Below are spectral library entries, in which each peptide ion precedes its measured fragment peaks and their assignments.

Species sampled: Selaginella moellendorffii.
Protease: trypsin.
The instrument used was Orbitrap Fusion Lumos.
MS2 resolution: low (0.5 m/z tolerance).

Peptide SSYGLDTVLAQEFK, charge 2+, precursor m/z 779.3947
551.2/41.6 y4
622.5/76.0 y5
623.4/29.9
647.2/16.5
683.8/20.2
689.5/16.2
692.6/54.8 y12^2+
693.8/100.0
694.6/90.6
705.2/22.3
716.6/17.1
723.4/17.1
724.5/21.1 b7
726.0/67.9
731.1/17.0
735.6/88.5 y6
736.6/34.3 y6 13C
743.8/34.6
747.6/16.8
757.2/28.2
760.4/18.9
761.5/76.4
762.4/33.9
763.9/34.1
765.6/19.3
767.2/38.5
768.1/21.3
768.9/27.6
769.7/42.3
770.7/76.6 precursor-H2O^2+
787.3/16.4
805.6/39.9 b8-H2O
806.3/26.0
813.8/29.6
823.6/21.1 b8
826.4/17.1
830.7/18.4
834.6/32.9 y7
835.8/21.8
842.7/17.0
857.1/19.7
886.1/35.0
897.6/29.7
902.8/18.3
918.7/19.2 b9-H2O or y8-NH3
926.2/20.1
933.4/23.5
935.8/38.4 y8
936.9/31.2
940.9/19.1
947.0/39.4
947.8/44.6
962.9/17.9
967.9/20.6
969.9/21.4
983.4/22.8
1007.8/31.0 b10
1032.5/19.9
1050.7/97.0 y9
1051.7/16.4 y9 13C
1088.8/16.8
1135.8/20.8 b11
1220.9/24.8 y11
1264.7/16.5 b12
Estimated confidence: 99%